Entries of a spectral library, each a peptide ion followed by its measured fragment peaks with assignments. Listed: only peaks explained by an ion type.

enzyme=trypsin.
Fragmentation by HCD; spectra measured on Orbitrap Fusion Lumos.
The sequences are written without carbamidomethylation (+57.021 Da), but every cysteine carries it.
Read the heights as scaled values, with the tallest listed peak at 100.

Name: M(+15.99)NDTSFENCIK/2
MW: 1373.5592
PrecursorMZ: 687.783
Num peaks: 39
129.101 5 y1-H2O
130.085 7 y1-NH3
147.112 12 y1
198.086 14 b2-CH4SO
244.074 4 b2-H2O
245.058 17 b2-NH3
260.196 11 y2
262.084 45 b2
275.080 7 internal NC
313.113 17 b3-CH4SO
359.100 6 b3-H2O
360.084 17 b3-NH3
377.111 33 b3
388.164 4 internal NCI
404.122 6 internal ENC
414.160 4 b4-CH4SO
420.226 28 y3
460.148 6 b4-H2O
461.132 6 b4-NH3
478.158 10 b4
517.242 8 y4-NH3
534.269 49 y4
551.190 5 internal FENC
645.300 9 y5-H2O
655.785 6 prec-CH4SO^2
663.310 50 y5
679.272 10 prec-NH3^2
793.353 4 y6-NH3
810.378 70 y6
879.398 6 y7-H2O
880.389 6 y7-NH3
897.409 100 y7
980.447 6 y8-H2O
981.438 6 y8-NH3
998.457 83 y8
1095.472 10 y9-H2O
1113.483 56 y9
1210.502 7 y10-NH3
1227.526 24 y10
Match confidence: 0.99